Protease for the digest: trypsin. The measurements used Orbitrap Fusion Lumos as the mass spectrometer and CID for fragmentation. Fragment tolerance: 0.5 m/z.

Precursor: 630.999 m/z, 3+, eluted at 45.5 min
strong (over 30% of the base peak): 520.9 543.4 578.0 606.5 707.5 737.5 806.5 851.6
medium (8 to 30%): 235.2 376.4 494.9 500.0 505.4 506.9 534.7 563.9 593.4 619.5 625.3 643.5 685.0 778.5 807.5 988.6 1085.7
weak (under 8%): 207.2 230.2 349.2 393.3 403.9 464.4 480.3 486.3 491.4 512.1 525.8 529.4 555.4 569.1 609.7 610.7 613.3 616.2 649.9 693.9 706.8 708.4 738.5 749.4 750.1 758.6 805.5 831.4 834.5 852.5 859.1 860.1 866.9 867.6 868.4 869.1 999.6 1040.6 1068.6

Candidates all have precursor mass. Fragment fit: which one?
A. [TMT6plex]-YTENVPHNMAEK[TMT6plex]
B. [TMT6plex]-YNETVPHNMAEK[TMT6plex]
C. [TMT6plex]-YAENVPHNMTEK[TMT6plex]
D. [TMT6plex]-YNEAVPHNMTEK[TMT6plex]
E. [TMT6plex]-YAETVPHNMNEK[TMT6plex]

C, peptide [TMT6plex]-YAENVPHNMTEK[TMT6plex]. b and y ions matched in the spectrum: 9 for A, 10 for B, 22 for C, 20 for D and 10 for E.

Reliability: near certain
Annotation: y1 = 376.4, b1 = 393.3, b2 = 464.4, y6++ = 494.9, y2 = 505.4, b7++ = 520.9, y7++ = 543.4, b8++ = 578.0, b3 = 593.4, y3 = 606.5, parent-H2O+++ = 625.3, b9++ = 643.5, y9++ = 649.9, b10-H2O++ = 685.0, b10++ = 693.9, b4 = 707.5, b4 M+1 = 708.4, y4 = 737.5, y4 M+1 = 738.5, b11++ = 758.6, a5 = 778.5, b5 = 806.5, b5 M+1 = 807.5, y5-NH3 = 834.5, y5 = 851.6, y5 M+1 = 852.5, y6 = 988.6, b7 = 1040.6, y7-NH3 = 1068.6, y7 = 1085.7